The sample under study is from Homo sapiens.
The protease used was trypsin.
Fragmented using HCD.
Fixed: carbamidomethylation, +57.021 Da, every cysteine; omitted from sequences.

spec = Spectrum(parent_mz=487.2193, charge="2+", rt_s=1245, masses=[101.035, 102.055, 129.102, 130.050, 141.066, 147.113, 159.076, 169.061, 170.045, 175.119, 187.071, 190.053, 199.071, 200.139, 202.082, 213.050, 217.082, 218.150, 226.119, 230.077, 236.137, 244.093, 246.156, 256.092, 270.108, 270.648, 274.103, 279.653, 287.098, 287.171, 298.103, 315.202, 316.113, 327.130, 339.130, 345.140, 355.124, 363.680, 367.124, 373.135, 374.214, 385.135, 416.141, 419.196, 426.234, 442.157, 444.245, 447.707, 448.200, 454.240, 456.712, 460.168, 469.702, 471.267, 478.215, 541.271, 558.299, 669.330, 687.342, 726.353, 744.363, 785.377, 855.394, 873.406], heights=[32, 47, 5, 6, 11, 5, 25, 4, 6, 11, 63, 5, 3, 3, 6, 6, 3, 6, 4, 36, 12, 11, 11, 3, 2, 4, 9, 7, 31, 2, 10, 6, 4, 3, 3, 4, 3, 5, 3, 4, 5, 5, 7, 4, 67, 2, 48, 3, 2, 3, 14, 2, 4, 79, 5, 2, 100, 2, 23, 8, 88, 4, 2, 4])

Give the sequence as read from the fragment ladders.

Precursor record: m/z 487.2193 | charge 2+ | neutral mass 972.424 Da.

y series | from C-terminus | start H2O + H+ (19.018):
y1 175.119: +156.101 = R
y2 246.156: +71.037 = A
y3 374.214: +128.058 = Q
y4 471.267: +97.053 = P
y5 558.299: +87.032 = S
y6 687.342: +129.043 = E
y7 744.363: +57.021 = G
y8 873.406: +129.043 = E
Gap from the last y ion to MH+: 100.03 = G with the terminal +43.01

b series, read from the N-terminus, starting from a proton (1.007):
b1 101.035: +100.028 = G with the terminal +43.01
b2 230.077: +129.042 = E
b3 287.098: +57.021 = G
b4 416.141: +129.043 = E

The matched peptide is [+43.0058]-GEGESPQAR, calculated mass 972.426 Da.

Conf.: 99%
Assignments:
m/z 175.119: y1+
m/z 246.156: y2+
m/z 374.214: y3+
m/z 471.267: y4+
m/z 236.137: y4++
m/z 558.299: y5+
m/z 279.653: y5++
m/z 687.342: y6+
m/z 744.363: y7+
m/z 873.406: y8+
m/z 101.035: b1+
m/z 230.077: b2+
m/z 287.098: b3+
m/z 416.141: b4+
m/z 454.240: y4-NH3+
m/z 541.271: y5-NH3+
m/z 270.648: y5-H2O++
m/z 669.330: y6-H2O+
m/z 726.353: y7-H2O+
m/z 363.680: y7-H2O++
m/z 855.394: y8-H2O+
m/z 202.082: a2+
m/z 478.215: p-H2O++
m/z 159.076: internal EG-CO
m/z 169.061: internal EG-H2O
m/z 187.071: internal EG
m/z 199.071: internal ES-H2O
m/z 217.082: internal ES
m/z 226.119: internal PQ
m/z 256.092: internal GES-H2O
m/z 274.103: internal GES
m/z 298.103: internal EGE-H2O
m/z 316.113: internal EGE
m/z 102.055: imm E